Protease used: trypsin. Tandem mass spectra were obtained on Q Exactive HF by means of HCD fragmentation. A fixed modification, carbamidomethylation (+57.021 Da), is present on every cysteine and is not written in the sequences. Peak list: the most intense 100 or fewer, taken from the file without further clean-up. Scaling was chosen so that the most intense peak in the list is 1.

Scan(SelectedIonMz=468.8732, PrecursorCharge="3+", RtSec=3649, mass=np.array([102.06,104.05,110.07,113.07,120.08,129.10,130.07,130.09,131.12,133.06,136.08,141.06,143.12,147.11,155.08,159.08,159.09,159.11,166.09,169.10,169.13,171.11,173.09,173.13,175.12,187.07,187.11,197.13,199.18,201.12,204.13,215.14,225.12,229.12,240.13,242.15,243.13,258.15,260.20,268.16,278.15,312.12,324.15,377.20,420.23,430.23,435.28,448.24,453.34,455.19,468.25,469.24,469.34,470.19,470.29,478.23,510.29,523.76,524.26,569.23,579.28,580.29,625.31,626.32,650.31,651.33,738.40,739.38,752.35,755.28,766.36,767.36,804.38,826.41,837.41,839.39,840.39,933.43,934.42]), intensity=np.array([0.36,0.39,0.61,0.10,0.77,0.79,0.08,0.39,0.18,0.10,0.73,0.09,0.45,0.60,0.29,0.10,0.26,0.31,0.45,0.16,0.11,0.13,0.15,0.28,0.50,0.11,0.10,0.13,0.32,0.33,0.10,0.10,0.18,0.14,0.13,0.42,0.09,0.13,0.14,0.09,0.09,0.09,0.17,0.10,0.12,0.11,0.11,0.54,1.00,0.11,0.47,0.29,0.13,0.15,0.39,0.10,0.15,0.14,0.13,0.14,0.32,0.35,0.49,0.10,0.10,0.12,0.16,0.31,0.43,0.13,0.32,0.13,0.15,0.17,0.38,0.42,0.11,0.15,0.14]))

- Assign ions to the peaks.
  147.11,y1 +K
377.20,y3 +TE
448.24,y4 +A
579.28,y5 +M
650.31,y6 +A
324.15,b2 +WH
455.19,b3 +M
569.23,b4 +N
755.28,b6 +AD
129.10,y1-H2O
130.09,y1-NH3
258.15,y2-H2O
130.07,y2-NH3++
430.23,y4-H2O
312.12,b5-NH3++
102.06,imm E
104.05,imm M
110.07,imm H
159.09,imm W

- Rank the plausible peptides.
  WHMNADAMATEK, probability 99%

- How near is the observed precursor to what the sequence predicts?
  Theoretical m/z = 468.8727, thus error = +1.1 ppm.

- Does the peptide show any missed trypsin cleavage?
  Missed sites: 0.